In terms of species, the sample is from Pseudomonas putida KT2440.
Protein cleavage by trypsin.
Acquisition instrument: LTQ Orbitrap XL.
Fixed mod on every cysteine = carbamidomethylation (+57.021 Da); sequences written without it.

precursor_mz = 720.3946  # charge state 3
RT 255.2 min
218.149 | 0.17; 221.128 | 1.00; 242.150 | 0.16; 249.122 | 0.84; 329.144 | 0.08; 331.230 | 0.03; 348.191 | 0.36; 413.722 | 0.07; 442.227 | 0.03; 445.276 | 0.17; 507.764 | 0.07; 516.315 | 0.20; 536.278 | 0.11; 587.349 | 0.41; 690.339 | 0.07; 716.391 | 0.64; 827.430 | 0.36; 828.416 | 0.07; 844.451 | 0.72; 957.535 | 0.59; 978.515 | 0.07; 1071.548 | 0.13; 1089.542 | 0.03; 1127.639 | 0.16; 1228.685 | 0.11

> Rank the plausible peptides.
TFVINDVAATGILQEAANLAK
Assignment confidence: 99%
Also possible: nothing close

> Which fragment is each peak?
y2 +AK 218.149, y3 +L 331.230, y4 +N 445.276, y5 +A 516.315, y6 +A 587.349, y7 +E 716.391, y8 +Q 844.451, y9 +L 957.535, y11 +GI 1127.639, y12 +T 1228.685, b2 +TF 249.122, b3 +V 348.191, b6 +IND 690.339, y8-17 827.430, y8-18(2+) 413.722, b11-18 1071.548, a2 221.128, LQ internal 242.150, NDV internal 329.144, VIND internal 442.227

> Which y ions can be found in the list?
y2, y3, y4, y5, y6, y7, y8, y9, y11 and y12.

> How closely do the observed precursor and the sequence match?
The calculated m/z is 720.3951, so the error is -0.7 ppm.

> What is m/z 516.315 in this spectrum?
Ion: y5. m/z: 516.315. Corresponds to the last 5 residues (ANLAK), charge 1+.

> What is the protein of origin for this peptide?
Uncharacterized protein (PP_1135, Q88NS0), residues 79 to 99.